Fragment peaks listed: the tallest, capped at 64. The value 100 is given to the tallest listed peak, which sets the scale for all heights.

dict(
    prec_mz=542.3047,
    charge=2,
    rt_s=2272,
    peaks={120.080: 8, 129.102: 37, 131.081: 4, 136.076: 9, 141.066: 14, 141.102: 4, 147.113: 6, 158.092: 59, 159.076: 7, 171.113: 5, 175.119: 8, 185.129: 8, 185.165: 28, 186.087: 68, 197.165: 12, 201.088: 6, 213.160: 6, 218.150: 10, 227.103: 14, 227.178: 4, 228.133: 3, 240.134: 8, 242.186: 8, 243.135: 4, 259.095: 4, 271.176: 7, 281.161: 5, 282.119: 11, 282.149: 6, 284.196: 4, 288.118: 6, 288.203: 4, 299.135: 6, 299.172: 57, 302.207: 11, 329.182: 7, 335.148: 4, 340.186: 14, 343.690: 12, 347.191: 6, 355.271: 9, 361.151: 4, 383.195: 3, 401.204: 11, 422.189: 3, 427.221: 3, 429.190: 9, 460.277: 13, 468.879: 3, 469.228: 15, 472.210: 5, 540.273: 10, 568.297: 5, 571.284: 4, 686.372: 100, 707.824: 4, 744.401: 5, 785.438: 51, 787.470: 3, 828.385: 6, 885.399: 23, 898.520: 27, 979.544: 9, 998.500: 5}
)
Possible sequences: {"NAIVPELEAK": 0.99}
Modified residues: none; Theoretical neutral mass: 1082.5972 Da; Mass error: -2.1 ppm; Explained intensity: 67%; Organism: Legionella pneumophila; Measured neutral mass: 1082.595 Da
Marked peaks: y1-H2O = 129.102; y1 = 147.113; a2 = 158.092; internal AI = 185.129; internal IV-CO = 185.165; b2 = 186.087; internal EA = 201.088; internal IV = 213.160; y2 = 218.150; internal PE = 227.103; internal EL = 243.135; a3 = 271.176; b3-H2O = 281.161; internal AIV = 284.196; b3 = 299.172; y3-H2O = 329.182; internal PEL = 340.186; y6++ = 343.690; y3 = 347.191; y4 = 460.277; internal PELE = 469.228; y6 = 686.372; y7 = 785.438; y8 = 898.520

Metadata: Species in the dataset: Legionella pneumophila subsp. pneumophila and Legionella pneumophila subsp. pneumophila str. Philadelphia 1. Recorded for this sample: strain: Philadelphia 1 (ATCC 33152); extract: StrepXT affinity purification, SDS-PAGE gel band. Cleavage enzyme: trypsin. Data were collected on Orbitrap Exploris 240.